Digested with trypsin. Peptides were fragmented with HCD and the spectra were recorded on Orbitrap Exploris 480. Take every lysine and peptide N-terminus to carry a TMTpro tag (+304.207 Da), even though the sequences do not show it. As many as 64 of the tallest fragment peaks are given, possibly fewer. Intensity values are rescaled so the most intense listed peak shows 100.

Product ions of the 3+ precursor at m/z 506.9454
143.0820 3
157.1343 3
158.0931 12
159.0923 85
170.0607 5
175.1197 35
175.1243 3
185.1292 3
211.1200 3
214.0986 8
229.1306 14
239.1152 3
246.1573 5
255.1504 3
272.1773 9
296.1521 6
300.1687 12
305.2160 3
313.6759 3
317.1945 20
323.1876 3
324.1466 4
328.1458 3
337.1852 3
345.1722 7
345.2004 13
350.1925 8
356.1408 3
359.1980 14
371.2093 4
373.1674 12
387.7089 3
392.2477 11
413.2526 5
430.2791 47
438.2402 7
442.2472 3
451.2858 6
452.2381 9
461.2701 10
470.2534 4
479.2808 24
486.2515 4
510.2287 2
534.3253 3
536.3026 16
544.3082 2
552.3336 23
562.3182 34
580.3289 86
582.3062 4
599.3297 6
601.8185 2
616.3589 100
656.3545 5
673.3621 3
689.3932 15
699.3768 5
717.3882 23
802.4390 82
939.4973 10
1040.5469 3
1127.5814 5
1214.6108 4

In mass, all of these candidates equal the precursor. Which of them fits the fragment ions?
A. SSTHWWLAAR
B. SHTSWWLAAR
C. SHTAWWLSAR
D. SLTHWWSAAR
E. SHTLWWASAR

Selected: A, SSTHWWLAAR. The counts of b and y ions that match are 17 for A, 12 for B, 4 for C, 6 for D and 4 for E.

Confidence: firm, 99%
Fragment ions:
143.08 → int AA
157.13 → int LA-CO
158.09 → y1-NH3
159.09 → W immonium
175.12 → y1
185.13 → int LA
211.12 → int TH-CO
229.13 → y2-NH3
239.12 → int TH
246.16 → y2
296.15 → int HW-CO
300.17 → y3-NH3
305.22 → cleaved tag
317.19 → y3
324.15 → int HW
345.17 → int WW-CO
350.19 → b4-H2O^2
359.20 → b4^2
371.21 → int WLA
373.17 → int WW
392.25 → b1
413.25 → y4-NH3
430.28 → y4
442.25 → int WLAA
451.29 → a2
452.24 → b5^2
461.27 → b2-H2O
470.25 → y7^2
479.28 → b2
486.25 → int WWL
510.23 → int HWW
552.33 → a3
562.32 → b3-H2O
580.33 → b3
599.33 → y5-NH3
601.82 → b7^2
616.36 → y5
689.39 → a4
699.38 → b4-H2O
717.39 → b4
802.44 → y6
939.50 → y7
1040.55 → y8
1127.58 → y9